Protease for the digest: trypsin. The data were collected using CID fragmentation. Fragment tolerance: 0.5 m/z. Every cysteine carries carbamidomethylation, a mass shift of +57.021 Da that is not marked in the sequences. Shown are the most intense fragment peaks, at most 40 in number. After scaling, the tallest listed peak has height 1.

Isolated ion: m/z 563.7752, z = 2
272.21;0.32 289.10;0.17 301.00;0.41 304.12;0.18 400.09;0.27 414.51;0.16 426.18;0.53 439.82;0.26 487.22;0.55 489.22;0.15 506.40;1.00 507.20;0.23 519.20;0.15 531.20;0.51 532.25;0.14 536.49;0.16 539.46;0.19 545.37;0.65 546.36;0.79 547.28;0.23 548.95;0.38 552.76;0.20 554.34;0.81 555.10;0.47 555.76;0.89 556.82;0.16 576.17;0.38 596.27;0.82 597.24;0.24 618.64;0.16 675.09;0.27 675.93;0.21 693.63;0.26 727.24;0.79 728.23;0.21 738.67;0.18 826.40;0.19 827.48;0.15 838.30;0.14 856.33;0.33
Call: DGQVMGIHNR - firm, 99%
Modified residues: none
Elemental formula: C45H75N17O15S
Theoretical neutral mass: 1125.5349 Da
Error: +0.8 ppm
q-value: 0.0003
Precursor neutral mass: 1125.536 Da
Order not shown by the fragments: G2-Q3, G6-I7, N9-R10
Fragment assignments: 289.10 = y_2 | 426.18 = y_3 | 596.27 = y_5 | 727.24 = y_6 | 826.40 = y_7 | 506.40 = y_9++ | 301.00 = b_3 | 400.09 = b_4 | 531.20 = b_5 | 838.30 = b_8 | 532.25 = b_5 13C | 597.24 = y_5 13C | 728.23 = y_6 13C